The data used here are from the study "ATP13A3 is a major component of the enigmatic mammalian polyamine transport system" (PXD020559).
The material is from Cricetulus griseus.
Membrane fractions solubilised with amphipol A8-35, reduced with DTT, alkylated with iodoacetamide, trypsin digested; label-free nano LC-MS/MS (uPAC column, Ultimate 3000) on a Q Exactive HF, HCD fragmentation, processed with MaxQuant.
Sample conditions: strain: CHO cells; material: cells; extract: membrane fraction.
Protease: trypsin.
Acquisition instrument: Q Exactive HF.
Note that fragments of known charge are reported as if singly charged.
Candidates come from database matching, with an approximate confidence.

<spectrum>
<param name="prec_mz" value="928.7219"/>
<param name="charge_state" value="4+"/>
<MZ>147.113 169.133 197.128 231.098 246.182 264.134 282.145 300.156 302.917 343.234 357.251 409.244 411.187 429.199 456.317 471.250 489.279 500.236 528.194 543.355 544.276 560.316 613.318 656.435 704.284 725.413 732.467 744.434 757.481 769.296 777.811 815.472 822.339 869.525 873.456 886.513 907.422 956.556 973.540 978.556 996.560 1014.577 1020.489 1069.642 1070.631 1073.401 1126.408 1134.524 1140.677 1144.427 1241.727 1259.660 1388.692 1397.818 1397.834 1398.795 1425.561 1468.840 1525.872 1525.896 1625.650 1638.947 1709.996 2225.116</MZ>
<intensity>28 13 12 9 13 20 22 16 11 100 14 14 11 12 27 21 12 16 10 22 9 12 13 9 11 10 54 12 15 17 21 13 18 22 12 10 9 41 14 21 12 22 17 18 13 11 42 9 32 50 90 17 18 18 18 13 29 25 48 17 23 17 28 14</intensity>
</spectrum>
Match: MDGGAGGPGSGDNAPTTEALFVALGAGVTALSHPLLYVK
Estimated confidence: high, 90%
Mods: none | Formula: C164H259N43O53S | Calculated monoisotopic mass: 3710.8614 Da | Precursor mass error: -0.8 ppm | Cleavages seen: 17 of 38 | From protein: Mitochondrial carrier homolog 1 (Mtch1, A0A8C2QG63)
Fragment annotation:
ion	m/z
y1 +K	147.113
y2 +V	246.182
y3 +Y	409.244
y6 +PLL	732.467
y7 +H	869.525
y8 +S	956.556
y9 +L	1069.642
y10 +A	1140.677
y11 +T	1241.727
y13 +GV	1397.818
y14 +A	1468.840
y15 +G	1525.872
y16 +L	1638.947
y17 +A	1709.996
y21++	1070.631
b13	1073.401
b14 +A	1144.427
b10-H2O	769.296
b17-H2O	1425.561
b19-H2O	1625.650
int TE	231.098
int PTT-H2O	282.145
int PTT	300.156
int PTTE	429.199
int PTTEA	500.236
int PTTEAL	613.318